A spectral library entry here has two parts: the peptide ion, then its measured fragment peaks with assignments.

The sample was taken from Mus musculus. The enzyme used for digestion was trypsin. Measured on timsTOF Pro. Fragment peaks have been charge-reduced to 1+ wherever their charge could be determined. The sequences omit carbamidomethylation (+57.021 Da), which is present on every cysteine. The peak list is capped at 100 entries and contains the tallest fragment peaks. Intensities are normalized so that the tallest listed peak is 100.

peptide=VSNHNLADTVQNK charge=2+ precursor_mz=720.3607
226.08(3%)
228.13(7%)
235.08(4%)
244.16(3%)
252.11(5%)
261.15(8%) y2
286.13(4%)
322.12(4%)
326.13(3%)
338.15(3%)
353.19(4%)
355.21(4%)
371.21(4%)
372.19(12%) y3-NH3
389.21(7%) y3
399.15(4%)
407.20(4%)
410.21(20%)
439.20(6%)
443.22(4%)
462.73(4%)
467.72(6%) b9-H2O(2+)
474.21(3%)
476.72(4%) b9(2+)
479.23(4%) internal NHNL
501.16(4%)
507.23(8%)
532.26(4%)
535.21(4%)
552.25(22%) b5
553.31(5%)
572.30(8%) y5-NH3
589.32(6%) y5
590.32(8%)
610.28(5%)
612.29(5%)
642.31(5%)
662.33(8%) y12-NH3(2+)
662.81(6%)
665.33(14%) b6
666.33(20%)
670.29(5%)
670.83(7%) y12(2+)
702.36(7%)
725.21(3%)
731.36(4%)
733.33(4%)
736.37(14%) b7
742.37(4%)
766.35(6%)
775.39(12%) y7
793.38(2%)
795.37(4%)
802.38(3%)
823.33(6%)
836.41(4%)
847.52(4%)
851.40(14%) b8
853.37(2%)
864.43(3%)
868.49(2%)
882.43(3%)
888.47(12%) y8
908.41(2%)
920.41(2%)
928.45(2%)
931.50(2%)
934.44(17%) b9-H2O
952.44(7%) b9
953.47(14%)
972.44(3%)
983.46(6%)
983.50(3%)
999.52(4%)
1002.51(15%) y9
1023.51(3%) a10
1033.43(3%)
1033.51(5%) b10-H2O
1034.49(7%) b10-NH3
1051.52(9%) b10
1053.53(2%)
1064.53(3%)
1068.54(2%)
1081.59(3%)
1097.44(3%)
1125.52(2%)
1140.49(6%)
1147.52(3%)
1168.58(1%)
1179.57(5%) b11
1180.57(6%) b11 M+1
1196.62(3%)
1252.57(13%)
1259.58(2%)
1294.59(11%)
1319.60(2%)
1340.64(2%) y12
1423.70(34%)
1439.72(100%) precursor
Probability correct: 0.99